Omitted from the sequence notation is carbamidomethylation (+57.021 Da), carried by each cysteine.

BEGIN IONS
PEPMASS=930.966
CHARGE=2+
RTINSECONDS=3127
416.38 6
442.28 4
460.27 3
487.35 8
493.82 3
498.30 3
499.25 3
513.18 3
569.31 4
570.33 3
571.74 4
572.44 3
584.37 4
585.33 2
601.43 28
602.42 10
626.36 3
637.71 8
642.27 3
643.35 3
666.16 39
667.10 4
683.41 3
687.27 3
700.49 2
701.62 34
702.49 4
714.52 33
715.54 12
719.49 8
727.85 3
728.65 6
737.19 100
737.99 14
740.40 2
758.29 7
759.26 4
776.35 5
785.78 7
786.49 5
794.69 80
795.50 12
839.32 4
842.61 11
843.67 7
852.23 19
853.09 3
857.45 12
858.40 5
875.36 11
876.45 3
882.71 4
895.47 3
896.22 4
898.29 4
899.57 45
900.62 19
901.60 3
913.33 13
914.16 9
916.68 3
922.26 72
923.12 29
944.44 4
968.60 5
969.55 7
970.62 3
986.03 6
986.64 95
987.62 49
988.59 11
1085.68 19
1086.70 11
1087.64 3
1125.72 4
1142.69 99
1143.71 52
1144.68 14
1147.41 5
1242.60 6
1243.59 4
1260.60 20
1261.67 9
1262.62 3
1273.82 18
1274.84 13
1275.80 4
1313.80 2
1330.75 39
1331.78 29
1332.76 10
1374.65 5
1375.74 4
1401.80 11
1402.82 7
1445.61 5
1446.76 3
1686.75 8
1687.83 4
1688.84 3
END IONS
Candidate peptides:
#1 ASDDAAGMGVSGKINAQIR	99%
Mods: none
Elemental formula: C75H129N25O28S
Calculated monoisotopic mass: 1859.9160 Da
Share of listed intensity explained: 82%
Cleavages seen: 17 of 18
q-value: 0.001
Protein match: Flagellar filament 41 kDa core protein (fla, P11089)
Species: Borreliella burgdorferi
Precursor neutral mass: 1859.917 Da
Order not fixed by the main ion series: Q17-I18
Peak identities: 737.19 [y15²⁺]; 1142.69 [y11]; 986.64 [y9]; 794.69 [y16²⁺]; 922.26 [prec-H2O²⁺]; 1143.71 [y11 13C]; 987.62 [y9 13C]; 899.57 [y8]; 1330.75 [y13]; 666.16 [y13²⁺]; 701.62 [y14²⁺]; 714.52 [y6]; 1331.78 [y13 13C]; 601.43 [y5]; 1260.60 [b14]; 1085.68 [y10]; 900.62 [y8 13C]; 852.23 [y17²⁺]; 1273.82 [y12]; 1274.84 [y12 13C]; 715.54 [y6 13C]; 857.45 [b10-H2O]; 875.36 [b10]; 1086.70 [y10 13C]; 842.61 [y7]; 1401.80 [y14]; 602.42 [y5 13C]; 1261.67 [b14 13C]; 487.35 [y4]; 1686.75 [b18]; 969.55 [y9-NH3]; 1402.82 [y14 13C]; 758.29 [b9-H2O]; 843.67 [y7 13C]; 1242.60 [b14-H2O]; 416.38 [y3]; 1445.61 [b16]; 776.35 [b9]; 858.40 [b10-H2O 13C]; 1374.65 [b15]; 968.60 [y9-H2O]; 584.37 [y5-NH3]; 1125.72 [y11-NH3]; 1687.83 [b18 13C]; 944.44 [b11-H2O]; 759.26 [b9-H2O 13C]; 1375.74 [b15 13C]; 442.28 [b5-H2O]; 513.18 [b6-H2O]; 895.47 [y18²⁺]; 460.27 [b5]; 1446.76 [b16 13C]; 493.82 [y9²⁺]; 876.45 [b10 13C]; 970.62 [y9-NH3 13C]; 1313.80 [y13-NH3]

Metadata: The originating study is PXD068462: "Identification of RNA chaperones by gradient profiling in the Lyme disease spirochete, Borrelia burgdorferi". The sample originates from Borreliella burgdorferi. Cell lysate separated on 10-40% glycerol gradient into 20 fractions; filter-aided SDS/urea digestion with trypsin, C18 desalting; nanoAcquity BEH C18 nanoLC, LTQ Orbitrap Velos, top-10 data-dependent CID, label-free. Proteolysis: trypsin. These are CID spectra acquired on LTQ Orbitrap Velos. MS2 resolution: low (0.5 m/z tolerance).